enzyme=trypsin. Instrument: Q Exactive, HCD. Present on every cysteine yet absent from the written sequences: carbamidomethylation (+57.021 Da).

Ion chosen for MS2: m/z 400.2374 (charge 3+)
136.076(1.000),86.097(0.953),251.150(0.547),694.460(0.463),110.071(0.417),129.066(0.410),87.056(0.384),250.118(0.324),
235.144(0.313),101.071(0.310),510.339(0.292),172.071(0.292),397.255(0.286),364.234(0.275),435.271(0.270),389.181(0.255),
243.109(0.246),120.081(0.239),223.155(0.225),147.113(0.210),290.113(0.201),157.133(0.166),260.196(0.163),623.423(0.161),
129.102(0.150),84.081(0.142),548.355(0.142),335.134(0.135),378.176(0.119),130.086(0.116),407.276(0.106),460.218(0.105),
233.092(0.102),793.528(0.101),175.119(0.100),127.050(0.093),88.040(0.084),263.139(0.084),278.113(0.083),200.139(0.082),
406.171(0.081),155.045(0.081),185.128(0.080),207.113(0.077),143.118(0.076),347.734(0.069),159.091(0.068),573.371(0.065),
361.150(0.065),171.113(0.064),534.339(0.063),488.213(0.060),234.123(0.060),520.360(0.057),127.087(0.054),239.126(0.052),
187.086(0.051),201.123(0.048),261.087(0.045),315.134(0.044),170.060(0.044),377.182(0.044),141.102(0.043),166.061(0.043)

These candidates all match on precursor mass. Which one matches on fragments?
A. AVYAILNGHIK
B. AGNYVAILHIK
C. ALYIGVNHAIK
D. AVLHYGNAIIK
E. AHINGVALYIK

B. Series b and y, matched ions: 4 for A, 11 for B, 3 for C, 3 for D and 2 for E.

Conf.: 99%
Ions assigned: 84.08 [imm K-NH3], 86.10 [imm L/I], 87.06 [imm N], 101.07 [a2], 110.07 [imm H], 129.07 [b2], 129.10 [y1-H2O], 130.09 [y1-NH3], 136.08 [imm Y], 143.12 [int. VA-CO], 147.11 [y1], 157.13 [int. AI-CO], 171.11 [int. VA], 172.07 [int. GN], 185.13 [int. AI], 223.16 [int. LH-CO], 235.14 [int. YV-CO], 243.11 [b3], 250.12 [int. NY-CO], 251.15 [int. LH], 260.20 [y2], 263.14 [int. YV], 278.11 [int. NY], 335.13 [int. GNY], 347.73 [y6 2+], 364.23 [int. ILH], 377.18 [int. NYV], 378.18 [a4], 397.26 [y3], 406.17 [b4], 435.27 [int. AILH], 488.21 [b5-NH3], 510.34 [y4], 623.42 [y5], 694.46 [y6], 793.53 [y7]